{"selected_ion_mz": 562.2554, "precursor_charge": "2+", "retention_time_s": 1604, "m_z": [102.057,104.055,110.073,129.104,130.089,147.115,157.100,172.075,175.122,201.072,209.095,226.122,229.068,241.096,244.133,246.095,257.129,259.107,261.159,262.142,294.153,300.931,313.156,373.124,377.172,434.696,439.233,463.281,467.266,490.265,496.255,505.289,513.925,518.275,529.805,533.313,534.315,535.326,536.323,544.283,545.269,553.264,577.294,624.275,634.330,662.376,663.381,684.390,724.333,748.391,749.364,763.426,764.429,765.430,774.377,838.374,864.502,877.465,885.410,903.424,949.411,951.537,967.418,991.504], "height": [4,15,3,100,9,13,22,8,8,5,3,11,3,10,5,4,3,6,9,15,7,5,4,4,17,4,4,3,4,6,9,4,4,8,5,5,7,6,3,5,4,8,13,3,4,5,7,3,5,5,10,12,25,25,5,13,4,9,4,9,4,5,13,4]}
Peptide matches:
#1 GVENM(+15.99)SIDDK	very likely, 90%
Elemental formula: C44H74N12O20S
Calculated monoisotopic mass: 1122.4863 Da
Precursor error: +8.8 ppm
Bonds covered: 7 of 9
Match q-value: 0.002
From protein: Signal recognition particle protein (ffh, A0A1D2K7G6)
Measured neutral mass: 1122.496 Da
Residues the ladder does not order: G1-V2, S6-I7
Annotation: y1 (147.115), y2 (262.142), y3 (377.172), y5 (577.294), y6 (724.333), y7 (838.374), y8 (967.418), b2 (157.100), y1-NH3 (130.089), y2-H2O (244.133), y7-CH4SO (774.377), y8-CH4SO (903.424), y8-H2O (949.411), a2 (129.104), imm E (102.057), imm M (104.055)
Further peaks fit a co-eluting peptide: MNKDEMLNK, 2+, precursor 561.78. Ions: b2 (246.095), y2 (261.159), y4 (505.289), y5 (634.330), y6 (749.364), y8 (991.504)

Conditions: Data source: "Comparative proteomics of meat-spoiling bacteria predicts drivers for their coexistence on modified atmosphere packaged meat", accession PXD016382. The sample: material: bacterial cells; medium: meat simulation medium; time: exponential growth phase. Proteins were subjected to digestion with trypsin. Spectra were recorded on Q Exactive HF-X using HCD fragmentation.